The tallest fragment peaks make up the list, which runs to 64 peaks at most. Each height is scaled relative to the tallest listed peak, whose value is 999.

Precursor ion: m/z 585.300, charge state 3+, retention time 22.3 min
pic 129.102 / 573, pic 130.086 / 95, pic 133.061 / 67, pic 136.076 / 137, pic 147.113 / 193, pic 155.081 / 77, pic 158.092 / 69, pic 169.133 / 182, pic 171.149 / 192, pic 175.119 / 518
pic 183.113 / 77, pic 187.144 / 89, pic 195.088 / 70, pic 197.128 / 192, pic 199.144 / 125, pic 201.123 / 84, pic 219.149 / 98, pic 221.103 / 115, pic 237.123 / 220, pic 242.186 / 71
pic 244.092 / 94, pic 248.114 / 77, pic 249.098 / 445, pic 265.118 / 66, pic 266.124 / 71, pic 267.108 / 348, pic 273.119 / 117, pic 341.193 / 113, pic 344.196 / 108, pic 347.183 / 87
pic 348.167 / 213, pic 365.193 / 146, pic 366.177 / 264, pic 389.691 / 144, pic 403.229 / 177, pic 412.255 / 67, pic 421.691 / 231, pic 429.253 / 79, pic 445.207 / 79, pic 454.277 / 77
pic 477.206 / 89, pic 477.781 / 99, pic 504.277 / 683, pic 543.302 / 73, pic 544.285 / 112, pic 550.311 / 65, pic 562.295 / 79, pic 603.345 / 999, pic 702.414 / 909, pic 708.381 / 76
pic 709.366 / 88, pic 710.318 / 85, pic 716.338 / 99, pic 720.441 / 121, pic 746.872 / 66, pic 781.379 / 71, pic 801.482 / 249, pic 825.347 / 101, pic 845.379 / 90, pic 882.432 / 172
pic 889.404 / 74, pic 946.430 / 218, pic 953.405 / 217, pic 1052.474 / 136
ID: KLSM[+15.9949]SM[+15.9949]DQVVVTLDR
Estimated probability: 99%
Other possibilities: nothing close
Modified residues: oxidation on M4 and oxidation on M6 | Calculated mass: 1752.8750 Da | Intensity explained: 46% | Bond coverage: 9 of 14 | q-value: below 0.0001 | From protein: Beta-ketoacyl-[acyl-carrier-protein] synthase III (fabH, B6EIZ8)
Fragment assignments:
pic 129.102 / 573 n/a, pic 130.086 / 95 n/a, pic 133.061 / 67 n/a, pic 136.076 / 137 n/a, pic 147.113 / 193 n/a, pic 155.081 / 77 n/a, pic 158.092 / 69 y1-NH3+, pic 169.133 / 182 n/a, pic 171.149 / 192 VV-CO internal, pic 175.119 / 518 y1+
pic 183.113 / 77 LS-H2O internal, pic 187.144 / 89 n/a, pic 195.088 / 70 n/a, pic 197.128 / 192 n/a, pic 199.144 / 125 VV internal, pic 201.123 / 84 LS internal, pic 219.149 / 98 n/a, pic 221.103 / 115 n/a, pic 237.123 / 220 n/a, pic 242.186 / 71 b2+
pic 244.092 / 94 DQ internal, pic 248.114 / 77 n/a, pic 249.098 / 445 n/a, pic 265.118 / 66 n/a, pic 266.124 / 71 n/a, pic 267.108 / 348 n/a, pic 273.119 / 117 y2-NH3+, pic 341.193 / 113 n/a, pic 344.196 / 108 n/a, pic 347.183 / 87 n/a
pic 348.167 / 213 n/a, pic 365.193 / 146 n/a, pic 366.177 / 264 n/a, pic 389.691 / 144 n/a, pic 403.229 / 177 y3+, pic 412.255 / 67 b4-CH4SO+, pic 421.691 / 231 n/a, pic 429.253 / 79 n/a, pic 445.207 / 79 n/a, pic 454.277 / 77 n/a
pic 477.206 / 89 b8++, pic 477.781 / 99 n/a, pic 504.277 / 683 y4+, pic 543.302 / 73 n/a, pic 544.285 / 112 n/a, pic 550.311 / 65 n/a, pic 562.295 / 79 n/a, pic 603.345 / 999 y5+, pic 702.414 / 909 y6+, pic 708.381 / 76 n/a
pic 709.366 / 88 n/a, pic 710.318 / 85 b6+, pic 716.338 / 99 n/a, pic 720.441 / 121 n/a, pic 746.872 / 66 n/a, pic 781.379 / 71 b14-H2O++, pic 801.482 / 249 y7+, pic 825.347 / 101 b7+, pic 845.379 / 90 n/a, pic 882.432 / 172 n/a
pic 889.404 / 74 b8-CH4SO+, pic 946.430 / 218 n/a, pic 953.405 / 217 b8+, pic 1052.474 / 136 b9+
Looks chimeric with: QHVPVFVTEDM[+15.9949]IGHK/3 at m/z 584.97, with y1+ 147.113, b2+ 266.124, y3+ 341.193, b3+ 365.193, y4+ 454.277, b6+ 708.381, y6+ 716.338, y7+ 845.379, y8+ 946.430

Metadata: Organism: Aliivibrio salmonicida LFI1238. Conditions of this sample: strain: LFI1238; medium: minimal medium with 1% beta-chitin as sole carbon source; time: mid-exponential phase. Peptides were produced with trypsin as the protease. Acquired on Q Exactive with HCD.